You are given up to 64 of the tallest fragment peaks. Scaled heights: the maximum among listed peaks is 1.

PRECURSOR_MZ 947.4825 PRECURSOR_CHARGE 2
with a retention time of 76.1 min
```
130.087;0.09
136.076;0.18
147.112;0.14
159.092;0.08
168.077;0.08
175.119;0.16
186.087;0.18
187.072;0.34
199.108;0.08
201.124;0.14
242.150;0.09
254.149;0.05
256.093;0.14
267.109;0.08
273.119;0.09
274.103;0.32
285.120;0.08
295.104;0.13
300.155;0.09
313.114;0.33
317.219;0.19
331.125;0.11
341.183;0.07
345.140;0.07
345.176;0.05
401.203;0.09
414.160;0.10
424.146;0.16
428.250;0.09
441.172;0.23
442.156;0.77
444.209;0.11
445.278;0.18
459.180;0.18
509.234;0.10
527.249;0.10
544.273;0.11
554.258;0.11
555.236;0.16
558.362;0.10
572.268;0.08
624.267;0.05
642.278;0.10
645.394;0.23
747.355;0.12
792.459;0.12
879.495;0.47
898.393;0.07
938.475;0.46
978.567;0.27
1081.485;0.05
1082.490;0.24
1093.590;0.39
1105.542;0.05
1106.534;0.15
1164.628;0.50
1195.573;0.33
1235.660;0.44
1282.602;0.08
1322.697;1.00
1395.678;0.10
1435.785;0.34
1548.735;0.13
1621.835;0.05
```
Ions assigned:
* 130.087 = y1-NH3
* 147.112 = y1
* 168.077 = b2-H2O
* 186.087 = b2
* 187.072 = internal-GE
* 201.124 = internal-IS
* 242.150 = internal-LQ
* 256.093 = b3-NH3
* 273.119 = b3
* 274.103 = internal-SGE
* 300.155 = internal-GEI
* 313.114 = b4-NH3
* 317.219 = y3
* 331.125 = internal-GSGE
* 345.140 = internal-SAAD
* 401.203 = internal-EISA
* 428.250 = y4-NH3
* 441.172 = b5-H2O
* 442.156 = b5-NH3
* 445.278 = y4
* 459.180 = b5
* 544.273 = a6
* 554.258 = b6-H2O
* 555.236 = b6-NH3
* 558.362 = y5
* 572.268 = b6
* 642.278 = b7-NH3
* 645.394 = y6
* 792.459 = y7
* 879.495 = y8
* 898.393 = b10-H2O
* 938.475 = prec-H2O 2+
* 978.567 = y9
* 1093.590 = y10
* 1164.628 = y11
* 1235.660 = y12
* 1322.697 = y13
* 1435.785 = y14
* 1621.835 = y16
First choice: QGSGEISAADVSFSLQGIK [0.99]
Chemical formula: C81H132N22O30
Theoretical neutral mass: 1892.9480 Da
Share of listed intensity explained: 76%
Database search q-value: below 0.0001
Neutral mass: 1892.950 Da

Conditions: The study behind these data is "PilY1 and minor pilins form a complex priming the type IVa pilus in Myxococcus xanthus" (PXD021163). Source organism: Myxococcus xanthus DK 1622. Sample details: strain: DK1622 derivative. Enzymatic digestion was performed using trypsin. Instrument = Q Exactive.